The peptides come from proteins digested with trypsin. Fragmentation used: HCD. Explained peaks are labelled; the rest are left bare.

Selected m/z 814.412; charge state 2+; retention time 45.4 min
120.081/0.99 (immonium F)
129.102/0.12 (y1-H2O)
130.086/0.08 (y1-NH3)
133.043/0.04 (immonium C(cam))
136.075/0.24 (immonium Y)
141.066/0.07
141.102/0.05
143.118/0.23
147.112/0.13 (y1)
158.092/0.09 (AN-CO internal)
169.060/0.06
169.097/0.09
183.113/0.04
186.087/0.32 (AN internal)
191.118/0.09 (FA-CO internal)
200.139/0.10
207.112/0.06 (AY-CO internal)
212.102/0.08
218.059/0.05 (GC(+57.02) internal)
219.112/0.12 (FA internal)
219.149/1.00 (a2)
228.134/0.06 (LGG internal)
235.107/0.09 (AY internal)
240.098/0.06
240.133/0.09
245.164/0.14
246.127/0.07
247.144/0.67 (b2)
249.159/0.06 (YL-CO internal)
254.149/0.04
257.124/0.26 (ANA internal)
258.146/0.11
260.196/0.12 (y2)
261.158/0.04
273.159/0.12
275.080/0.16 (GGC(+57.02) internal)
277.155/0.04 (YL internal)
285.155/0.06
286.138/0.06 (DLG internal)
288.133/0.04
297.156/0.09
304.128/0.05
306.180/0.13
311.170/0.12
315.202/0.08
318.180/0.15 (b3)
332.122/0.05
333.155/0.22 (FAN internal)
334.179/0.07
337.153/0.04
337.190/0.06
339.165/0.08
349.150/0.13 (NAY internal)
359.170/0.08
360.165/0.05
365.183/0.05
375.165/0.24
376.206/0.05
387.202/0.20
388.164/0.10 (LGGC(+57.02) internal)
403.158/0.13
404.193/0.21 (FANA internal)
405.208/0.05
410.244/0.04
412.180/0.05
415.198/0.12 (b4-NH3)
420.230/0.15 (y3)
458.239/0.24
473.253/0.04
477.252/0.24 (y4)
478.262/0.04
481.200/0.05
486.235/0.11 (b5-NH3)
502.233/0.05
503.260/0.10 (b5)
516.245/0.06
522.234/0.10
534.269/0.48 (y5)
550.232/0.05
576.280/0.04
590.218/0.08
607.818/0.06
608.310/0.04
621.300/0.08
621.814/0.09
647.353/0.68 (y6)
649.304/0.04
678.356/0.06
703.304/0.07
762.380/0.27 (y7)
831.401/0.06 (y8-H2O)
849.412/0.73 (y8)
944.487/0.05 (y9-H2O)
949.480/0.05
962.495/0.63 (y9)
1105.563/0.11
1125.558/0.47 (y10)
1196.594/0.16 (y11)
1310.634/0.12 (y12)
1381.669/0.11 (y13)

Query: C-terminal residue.
Lysine (K)

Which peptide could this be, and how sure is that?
{"VFANAYLSDLGGC(+57.02)IK": "99%"}

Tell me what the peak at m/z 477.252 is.
At m/z 477.252 the ion is y4, which denotes the last 4 residues (GCIK), charge 1+.

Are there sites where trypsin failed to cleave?
No missed cleavages.